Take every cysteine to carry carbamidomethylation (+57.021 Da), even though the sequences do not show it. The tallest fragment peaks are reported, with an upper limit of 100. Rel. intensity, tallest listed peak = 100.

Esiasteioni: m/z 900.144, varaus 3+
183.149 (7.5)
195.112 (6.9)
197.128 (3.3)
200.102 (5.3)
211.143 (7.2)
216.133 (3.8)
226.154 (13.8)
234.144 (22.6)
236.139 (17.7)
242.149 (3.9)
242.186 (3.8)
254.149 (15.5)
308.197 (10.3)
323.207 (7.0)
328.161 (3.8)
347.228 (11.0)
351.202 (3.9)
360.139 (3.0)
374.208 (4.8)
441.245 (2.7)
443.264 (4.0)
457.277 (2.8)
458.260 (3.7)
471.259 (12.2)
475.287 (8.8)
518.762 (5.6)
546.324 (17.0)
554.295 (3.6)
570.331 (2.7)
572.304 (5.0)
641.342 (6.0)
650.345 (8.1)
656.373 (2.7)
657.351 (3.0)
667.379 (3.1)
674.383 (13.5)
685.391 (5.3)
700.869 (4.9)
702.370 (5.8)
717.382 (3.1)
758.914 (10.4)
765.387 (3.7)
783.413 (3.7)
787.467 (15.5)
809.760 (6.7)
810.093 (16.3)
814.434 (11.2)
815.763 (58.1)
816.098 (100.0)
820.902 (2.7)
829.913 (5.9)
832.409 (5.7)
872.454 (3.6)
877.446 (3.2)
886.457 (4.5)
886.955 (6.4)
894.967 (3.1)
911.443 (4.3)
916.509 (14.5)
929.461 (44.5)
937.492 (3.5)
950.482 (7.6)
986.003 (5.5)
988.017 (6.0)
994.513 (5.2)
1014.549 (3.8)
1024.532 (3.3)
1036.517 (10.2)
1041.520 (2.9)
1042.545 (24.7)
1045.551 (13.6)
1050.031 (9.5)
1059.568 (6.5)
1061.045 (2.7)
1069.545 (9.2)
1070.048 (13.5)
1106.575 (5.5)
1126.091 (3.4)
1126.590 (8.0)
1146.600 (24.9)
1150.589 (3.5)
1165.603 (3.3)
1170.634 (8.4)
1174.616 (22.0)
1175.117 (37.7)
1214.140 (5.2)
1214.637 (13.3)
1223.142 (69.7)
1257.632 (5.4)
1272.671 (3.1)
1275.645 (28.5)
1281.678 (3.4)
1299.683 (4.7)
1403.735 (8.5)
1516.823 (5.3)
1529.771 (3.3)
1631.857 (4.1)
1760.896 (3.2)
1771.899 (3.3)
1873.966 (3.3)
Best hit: GPVPPLYTLEDLKETEELQAQISK, probability 99%
PTMs: none | Chemical formula: C121H196N28O41 | Calculated mass: 2697.4113 Da | Bond coverage: 21 of 23 | Precursor neutral mass: 2697.410 Da | Order not fixed by the main ion series: G1-P2, S23-K24
Matched peaks: 234.144 (y2), 347.228 (y3), 475.287 (y4), 546.324 (y5), 674.383 (y6), 787.467 (y7), 916.509 (y8), 1045.551 (y9), 1146.600 (y10), 1275.645 (y11), 1403.735 (y12), 702.370 (y12++), 1516.823 (y13), 758.914 (y13++), 1631.857 (y14), 1760.896 (y15), 1873.966 (y16), 937.492 (y16++), 988.017 (y17++), 1069.545 (y18++), 1126.091 (y19++), 1174.616 (y20++), 1223.142 (y21++), 815.763 (y21+++), 1272.671 (y22++), 254.149 (b3), 351.202 (b4), 216.133 (y2-H2O), 457.277 (y4-H2O), 458.260 (y4-NH3), 656.373 (y6-H2O), 657.351 (y6-NH3), 1257.632 (y11-H2O), 1165.603 (y20-H2O++), 1214.140 (y21-H2O++), 1214.637 (y21-NH3++), 236.139 (b3-H2O), 226.154 (a3), 323.207 (a4), 183.149 (int PL-CO), 195.112 (int PP), 197.128 (int PV), 200.102 (int QA), 211.143 (int PL), 242.149 (int LQ), 242.186 (int LK), 308.197 (int PPL), 328.161 (int QAQ), 360.139 (int ETE), 374.208 (int PLY), 441.245 (int LQAQ), 471.259 (int PPLY), 572.304 (int PPLYT), 667.379 (int PVPPLY), 685.391 (int PPLYTL), 717.382 (int PLYTLE), 816.098 (y21+++ M+1), 1070.048 (y18++ M+1), 1126.590 (y19++ M+1), 1175.117 (y20++ M+1)

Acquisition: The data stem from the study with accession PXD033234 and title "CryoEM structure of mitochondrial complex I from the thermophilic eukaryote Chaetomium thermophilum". The sample material stems from Thermochaetoides thermophila. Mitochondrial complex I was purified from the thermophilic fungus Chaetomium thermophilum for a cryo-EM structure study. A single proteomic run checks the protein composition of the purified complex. Experimental condition: material: purified mitochondrial complex I. The digestion used trypsin. Recorded with HCD fragmentation (instrument: Orbitrap Fusion Lumos).